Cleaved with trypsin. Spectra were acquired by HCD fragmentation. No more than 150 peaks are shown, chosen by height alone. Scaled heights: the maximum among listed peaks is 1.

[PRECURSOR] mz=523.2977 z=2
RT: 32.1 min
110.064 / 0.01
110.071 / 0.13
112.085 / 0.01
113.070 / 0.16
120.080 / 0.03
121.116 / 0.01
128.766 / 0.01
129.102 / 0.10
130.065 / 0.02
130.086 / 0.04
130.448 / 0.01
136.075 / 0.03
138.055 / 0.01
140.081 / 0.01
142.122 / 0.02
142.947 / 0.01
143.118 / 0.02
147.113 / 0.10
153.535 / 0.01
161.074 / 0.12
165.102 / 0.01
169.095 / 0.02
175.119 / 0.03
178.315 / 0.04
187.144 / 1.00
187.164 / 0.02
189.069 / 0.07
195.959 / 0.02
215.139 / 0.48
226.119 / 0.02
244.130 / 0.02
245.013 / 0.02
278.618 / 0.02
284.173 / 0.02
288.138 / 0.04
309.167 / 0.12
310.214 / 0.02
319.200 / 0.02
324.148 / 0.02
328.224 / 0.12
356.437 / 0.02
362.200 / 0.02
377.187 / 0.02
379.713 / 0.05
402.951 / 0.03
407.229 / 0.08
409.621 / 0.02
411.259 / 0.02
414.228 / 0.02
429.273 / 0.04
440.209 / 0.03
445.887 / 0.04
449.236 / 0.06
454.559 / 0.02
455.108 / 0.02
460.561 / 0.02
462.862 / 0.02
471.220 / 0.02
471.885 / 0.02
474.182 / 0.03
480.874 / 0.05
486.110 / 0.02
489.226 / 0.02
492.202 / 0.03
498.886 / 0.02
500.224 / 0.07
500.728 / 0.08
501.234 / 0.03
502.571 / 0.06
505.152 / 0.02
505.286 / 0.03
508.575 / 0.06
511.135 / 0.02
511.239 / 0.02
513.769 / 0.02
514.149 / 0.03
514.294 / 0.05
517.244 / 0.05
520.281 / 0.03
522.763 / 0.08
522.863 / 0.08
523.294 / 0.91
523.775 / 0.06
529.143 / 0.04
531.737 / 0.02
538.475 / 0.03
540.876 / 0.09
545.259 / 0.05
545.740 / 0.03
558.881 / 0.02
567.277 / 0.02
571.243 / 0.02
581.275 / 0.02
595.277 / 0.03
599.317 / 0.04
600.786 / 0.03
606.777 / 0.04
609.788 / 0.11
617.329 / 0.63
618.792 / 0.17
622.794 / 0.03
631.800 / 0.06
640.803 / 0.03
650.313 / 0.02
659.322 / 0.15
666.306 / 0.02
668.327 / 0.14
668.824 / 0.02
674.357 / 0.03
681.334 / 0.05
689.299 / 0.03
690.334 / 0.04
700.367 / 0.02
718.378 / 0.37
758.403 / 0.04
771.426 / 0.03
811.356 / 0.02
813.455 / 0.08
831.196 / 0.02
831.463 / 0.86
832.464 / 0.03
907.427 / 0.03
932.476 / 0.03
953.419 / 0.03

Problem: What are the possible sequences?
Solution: TILTPASGSAK [near certain, 99%]

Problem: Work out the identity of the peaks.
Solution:
y1-H2O	129.102
y1-NH3	130.086
y1	147.113
a2	187.144
b2	215.139
y7²⁺	309.167
b3-H2O	310.214
b3	328.224
y4	362.200
y9-H2O²⁺	407.229
b4-H2O	411.259
b4	429.273
y5	449.236
int. PASGSA	471.220
precursor-H2O²⁺	514.294
y6	520.281
y7-H2O	599.317
y7	617.329
y8-H2O	700.367
y8	718.378
y9-H2O	813.455
y9	831.463
y9 M+1	832.464